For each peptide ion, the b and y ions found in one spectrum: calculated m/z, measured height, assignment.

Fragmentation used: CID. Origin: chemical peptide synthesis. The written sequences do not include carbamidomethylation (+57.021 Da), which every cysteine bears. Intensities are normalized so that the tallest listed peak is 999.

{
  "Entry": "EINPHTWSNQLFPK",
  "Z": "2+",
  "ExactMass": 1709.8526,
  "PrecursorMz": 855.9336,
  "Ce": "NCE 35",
  "mz": [244.166,357.177,391.234,454.230,483.227,504.318,540.249,560.793,591.289,604.278,629.322,632.377,660.820,677.849,692.336,734.870,746.420,782.881,791.412,833.452,878.416,965.448,1019.531,1079.490,1120.579,1207.549,1257.637,1320.633,1354.690,1467.702,1468.733,1564.754],
  "rel_int": [70,50,210,60,10,50,20,20,120,40,420,50,50,999,160,390,130,160,250,529,90,60,539,30,599,60,220,220,390,769,360,20],
  "ion": ["y2","b3","y3","b4","b8++","y4","b9++","y9++","b5","b10++","y10++","y5","b11++","y11++","b6","y12++","y6","b13++","y13++","y7","b7","b8","y8","b9","y9","b10","y10","b11","y11","b12","y12","b13"]
}

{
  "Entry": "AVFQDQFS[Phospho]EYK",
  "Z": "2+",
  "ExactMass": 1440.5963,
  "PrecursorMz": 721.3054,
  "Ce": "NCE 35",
  "mz": [310.176,318.181,439.219,441.176,446.240,498.689,561.267,562.718,606.217,636.253,685.787,689.325,753.286,836.394,881.344,996.371,1124.430,1132.435,1271.498,1295.498],
  "rel_int": [80,50,30,20,60,50,110,90,210,999,220,430,40,90,20,320,20,30,140,60],
  "ion": ["y2","b3","y3","y6++","b4","y7++","b5","y8++","y4","y9++","y10++","b6","y5","b7","y6","y7","y8","b9","y9","b10"]
}

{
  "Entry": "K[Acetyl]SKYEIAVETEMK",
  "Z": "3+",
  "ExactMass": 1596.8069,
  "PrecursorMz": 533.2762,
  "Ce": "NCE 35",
  "mz": [258.145,275.155,278.153,319.147,339.676,368.681,386.240,396.219,404.199,407.196,431.737,460.742,481.271,508.244,525.263,545.793,549.303,596.316,606.794,637.286,660.838,670.842,678.346,714.358,726.358,736.355,791.430,807.392,862.467,920.476,961.535],
  "rel_int": [20,10,80,30,70,310,40,300,390,110,999,150,559,310,250,160,80,170,20,799,100,30,370,20,270,709,440,370,370,30,40],
  "ion": ["b2","b4++","y2","y5++","b5++","y6++","b3","b6++","y7++","y3","b7++","y8++","b8++","y4","y9++","b9++","b4","b10++","y10++","y5","b11++","y11++","b5","y12++","b12++","y6","b6","y7","b7","y8","b8"]
}

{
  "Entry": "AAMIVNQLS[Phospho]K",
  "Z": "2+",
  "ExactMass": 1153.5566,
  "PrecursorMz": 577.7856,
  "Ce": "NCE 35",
  "mz": [274.122,314.111,384.686,387.206,427.195,441.228,486.274,506.748,542.267,555.254,600.317,669.297,728.376,768.365,841.460,881.449,1008.458,1012.490],
  "rel_int": [190,120,20,310,70,70,819,759,140,889,80,999,80,460,150,470,40,60],
  "ion": ["b3","y2","y6++","b4","y3","y7++","b5","y8++","y9++","y4","b6","y5","b7","y6","b8","y7","b9","y8"]
}

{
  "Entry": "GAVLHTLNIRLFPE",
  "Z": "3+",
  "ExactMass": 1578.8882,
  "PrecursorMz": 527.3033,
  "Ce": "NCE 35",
  "mz": [245.113,346.708,392.182,403.730,478.277,505.266,538.322,594.864,620.346,661.367,668.398,676.888,692.409,716.925,726.422,888.494],
  "rel_int": [260,20,30,10,70,20,30,150,20,30,999,70,10,30,120,20],
  "ion": ["y2","b7++","y3","b8++","b5","y4","b10++","b11++","y10++","y5","b12++","y11++","b7","b13++","y12++","y7"]
}

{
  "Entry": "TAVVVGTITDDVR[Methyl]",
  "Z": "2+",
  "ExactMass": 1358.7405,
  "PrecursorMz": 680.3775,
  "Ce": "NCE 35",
  "mz": [272.160,288.203,371.229,403.230,445.733,470.297,495.267,518.257,527.319,544.801,594.335,619.305,628.366,629.854,732.389,741.451,833.436,842.498,890.458,957.525,989.526,1072.552,1088.595,1171.620,1187.663],
  "rel_int": [150,30,320,50,20,410,20,310,120,130,160,749,140,30,230,260,250,160,999,40,430,30,210,50,20],
  "ion": ["b3","y2","b4","y3","y8++","b5","y9++","y4","b6","y10++","y11++","y5","b7","y12++","y6","b8","y7","b9","y8","b10","y9","b11","y10","b12","y11"]
}

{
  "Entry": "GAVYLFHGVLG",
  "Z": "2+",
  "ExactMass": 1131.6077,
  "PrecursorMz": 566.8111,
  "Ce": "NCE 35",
  "mz": [189.123,228.134,391.198,453.248,472.753,482.272,502.782,504.282,529.295,538.300,629.341,651.350,742.425,788.409,905.488,944.499],
  "rel_int": [150,20,20,40,170,40,90,80,999,370,80,20,60,20,90,809],
  "ion": ["y2","b3","b4","y8++","b9++","y5","y9++","b5","b10++","y10++","y6","b6","y7","b7","y8","b9"]
}

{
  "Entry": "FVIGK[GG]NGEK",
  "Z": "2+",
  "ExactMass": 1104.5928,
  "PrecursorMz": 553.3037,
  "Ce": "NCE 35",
  "mz": [247.144,276.155,333.177,345.182,360.228,373.693,417.250,430.235,447.220,479.769,659.388,689.358,746.379,773.430,830.452,859.463,958.532,959.495],
  "rel_int": [380,10,30,10,60,40,30,999,90,70,70,90,629,30,20,829,20,60],
  "ion": ["b2","y2","y3","y5++","b3","y6++","b4","y7++","y4","y8++","b5","y5","y6","b6","b7","y7","y8","b8"]
}

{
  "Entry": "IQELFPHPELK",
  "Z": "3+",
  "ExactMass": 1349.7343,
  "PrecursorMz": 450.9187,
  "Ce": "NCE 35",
  "mz": [130.602,147.113,242.150,260.197,312.179,360.706,371.193,433.232,434.240,484.277,486.292,490.782,546.280,555.303,602.822,619.332,623.351,631.345,720.404,867.472],
  "rel_int": [20,20,360,180,40,140,100,80,180,40,140,170,629,999,20,420,20,20,220,60],
  "ion": ["y2++","y1","b2","y2","y5++","y6++","b3","b7++","y7++","b4","y4","y8++","b9++","y9++","b10++","y10++","y5","b5","y6","y7"]
}

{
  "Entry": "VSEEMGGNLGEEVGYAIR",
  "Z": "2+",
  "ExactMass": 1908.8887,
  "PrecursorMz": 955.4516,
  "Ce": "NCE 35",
  "mz": [288.203,316.150,359.240,445.193,522.303,576.233,579.325,633.255,667.839,678.393,690.276,733.359,797.880,804.319,807.436,862.401,905.917,917.403,936.479,974.425,993.500,1103.467,1106.584,1220.627,1232.510,1277.648,1331.578,1334.670,1388.600,1465.710,1551.663,1594.753,1622.700,1735.784],
  "rel_int": [50,10,230,40,130,90,889,30,10,360,40,40,80,80,320,100,60,310,150,20,999,90,320,170,130,170,280,529,50,140,190,20,60,80],
  "ion": ["y2","b3","y3","b4","y4","b5","y5","b6","y13++","y6","b7","y14++","y15++","b8","y7","y16++","y17++","b9","y8","b10","y9","b11","y10","y11","b12","y12","b13","y13","b14","y14","b15","y15","b16","b17"]
}

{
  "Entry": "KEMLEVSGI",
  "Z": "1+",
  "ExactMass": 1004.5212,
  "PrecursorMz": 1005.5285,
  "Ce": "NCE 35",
  "mz": [375.224,389.185,502.269,617.350,631.312,730.380,748.391,817.412,874.434,877.434],
  "rel_int": [10,30,90,50,300,999,50,609,350,30],
  "ion": ["y4","b3","b4","y6","b5","b6","y7","b7","b8","y8"]
}